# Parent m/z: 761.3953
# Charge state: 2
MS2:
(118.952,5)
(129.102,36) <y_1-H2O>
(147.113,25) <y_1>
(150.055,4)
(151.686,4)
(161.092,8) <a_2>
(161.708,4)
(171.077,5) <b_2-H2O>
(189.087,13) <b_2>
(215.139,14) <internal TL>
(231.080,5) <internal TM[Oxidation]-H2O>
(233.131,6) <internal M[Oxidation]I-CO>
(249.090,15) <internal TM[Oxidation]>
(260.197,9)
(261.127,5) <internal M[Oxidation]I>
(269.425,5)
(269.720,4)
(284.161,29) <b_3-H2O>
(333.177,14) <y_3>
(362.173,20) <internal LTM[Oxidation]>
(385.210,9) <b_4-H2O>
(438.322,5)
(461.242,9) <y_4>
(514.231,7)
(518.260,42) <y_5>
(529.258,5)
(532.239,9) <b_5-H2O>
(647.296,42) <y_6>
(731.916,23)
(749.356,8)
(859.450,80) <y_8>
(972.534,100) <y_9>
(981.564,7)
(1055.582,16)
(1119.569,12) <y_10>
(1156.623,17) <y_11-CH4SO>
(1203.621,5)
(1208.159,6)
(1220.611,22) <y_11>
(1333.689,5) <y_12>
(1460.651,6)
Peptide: STLTM[Oxidation]IVIEGQGEK (prob. 99%)
Modifications: oxidation on M5 | Chemical formula: C64H112N16O24S | Calculated mass: 1520.7756 Da | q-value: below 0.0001 | Stretches of unproven order: S1-T2, V7-I8, G12-E13

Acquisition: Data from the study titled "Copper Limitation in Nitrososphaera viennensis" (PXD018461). The specimen is from Nitrososphaera viennensis EN76. Digestion enzyme: trypsin. The measurements were made on Q Exactive Plus. Where isotope peaks gave a fragment's charge, it was converted to its singly charged m/z.